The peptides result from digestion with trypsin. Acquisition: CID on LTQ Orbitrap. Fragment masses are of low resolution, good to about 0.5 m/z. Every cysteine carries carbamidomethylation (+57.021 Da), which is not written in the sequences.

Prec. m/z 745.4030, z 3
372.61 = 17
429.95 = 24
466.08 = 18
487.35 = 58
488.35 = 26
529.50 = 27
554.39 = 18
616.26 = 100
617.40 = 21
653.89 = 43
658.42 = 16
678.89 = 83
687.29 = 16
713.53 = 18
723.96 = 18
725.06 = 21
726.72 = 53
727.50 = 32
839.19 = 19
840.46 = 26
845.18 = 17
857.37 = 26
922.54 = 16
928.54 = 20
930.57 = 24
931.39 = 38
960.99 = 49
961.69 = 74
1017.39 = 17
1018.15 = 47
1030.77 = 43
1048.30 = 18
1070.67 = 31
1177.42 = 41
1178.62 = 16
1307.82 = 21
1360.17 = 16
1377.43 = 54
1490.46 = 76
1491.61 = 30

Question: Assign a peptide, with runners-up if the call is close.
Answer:
1. SLINEYRATEEAIKELQAR - secure, 99%

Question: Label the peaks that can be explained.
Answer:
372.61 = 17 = y6++
429.95 = 24 = y11+++
466.08 = 18 = ?
487.35 = 58 = y4+
488.35 = 26 = y4+ isotope
529.50 = 27 = y9++
554.39 = 18 = ?
616.26 = 100 = y5+
617.40 = 21 = y5+ isotope
653.89 = 43 = b11++
658.42 = 16 = ?
678.89 = 83 = y17+++
687.29 = 16 = b18+++
713.53 = 18 = ?
723.96 = 18 = ?
725.06 = 21 = ?
726.72 = 53 = ?
727.50 = 32 = ?
839.19 = 19 = y14++ or y7-H2O+
840.46 = 26 = y7-NH3+
845.18 = 17 = ?
857.37 = 26 = y7+
922.54 = 16 = ?
928.54 = 20 = y8+
930.57 = 24 = ?
931.39 = 38 = b16++
960.99 = 49 = y16++
961.69 = 74 = ?
1017.39 = 17 = y17++
1018.15 = 47 = ?
1030.77 = 43 = b18++
1048.30 = 18 = b9+
1070.67 = 31 = ?
1177.42 = 41 = b10+
1178.62 = 16 = ?
1307.82 = 21 = ?
1360.17 = 16 = ?
1377.43 = 54 = b12+
1490.46 = 76 = b13+
1491.61 = 30 = b13+ isotope

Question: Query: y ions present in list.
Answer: y4, y5, y6, y7, y8, y9, y11, y16 and y17.

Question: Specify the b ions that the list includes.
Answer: b9, b10, b11, b12, b13, b16 and b18.

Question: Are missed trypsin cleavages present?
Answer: 2: after R7 and K14.

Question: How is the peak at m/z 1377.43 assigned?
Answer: Assignment for m/z 1377.43: b12+, i.e. the first 12 residues (SLINEYRATEEA), charge 1+.